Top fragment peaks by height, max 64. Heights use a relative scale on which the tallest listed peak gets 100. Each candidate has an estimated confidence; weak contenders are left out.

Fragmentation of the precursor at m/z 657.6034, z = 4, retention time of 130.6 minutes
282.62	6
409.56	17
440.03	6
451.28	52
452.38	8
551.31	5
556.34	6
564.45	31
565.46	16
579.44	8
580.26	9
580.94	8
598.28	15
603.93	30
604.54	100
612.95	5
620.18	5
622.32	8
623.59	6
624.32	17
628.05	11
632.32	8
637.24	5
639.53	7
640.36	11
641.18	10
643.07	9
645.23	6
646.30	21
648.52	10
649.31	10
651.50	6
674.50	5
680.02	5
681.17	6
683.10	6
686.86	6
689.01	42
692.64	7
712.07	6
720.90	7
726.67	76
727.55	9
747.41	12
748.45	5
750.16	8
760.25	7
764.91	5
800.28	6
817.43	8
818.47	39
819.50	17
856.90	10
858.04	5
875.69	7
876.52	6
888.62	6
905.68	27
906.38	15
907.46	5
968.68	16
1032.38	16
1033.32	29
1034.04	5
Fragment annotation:
451.28: y1
564.45: y2
643.07: y8++
692.64: y9++
750.16: y10++
856.90: y12++
905.68: y13++
628.05: y14+++
632.32: b3
747.41: b4
818.47: b5
764.91: b12++
1032.38: b16++
604.54: a3
452.38: y1 isotope
748.45: b4 isotope
819.50: b5 isotope
Best candidate: (+304.21)-VDIN(+0.98)APDVDVQGPDWHLK(+304.21)
Est. probability: 95%
Modified residues: a TMTpro tag on the N-terminus, deamidation on N4 and a TMTpro tag on K18
Molecular formula: C106[13C]14H185N25[15N]4O36
Calculated monoisotopic mass: 2626.3888 Da
Backbone bonds with an ion: 10 of 17
Protein's organism: Homo sapiens
Observed mass: 2626.384 Da

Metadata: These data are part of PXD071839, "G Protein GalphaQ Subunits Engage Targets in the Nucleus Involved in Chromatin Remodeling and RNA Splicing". Sample from Homo sapiens. Experimental condition: strain: HEK293A; material: cells; extract: streptavidin pulldown of biotinylated proteins; multiplexed conditions: Galphaq(Q209L)-TurboID, Galphaq(wild type)-TurboID, TurboID-CaaX control. Digest: trypsin. Acquired on Orbitrap Fusion with CID. MS2 resolution: low (0.5 m/z tolerance).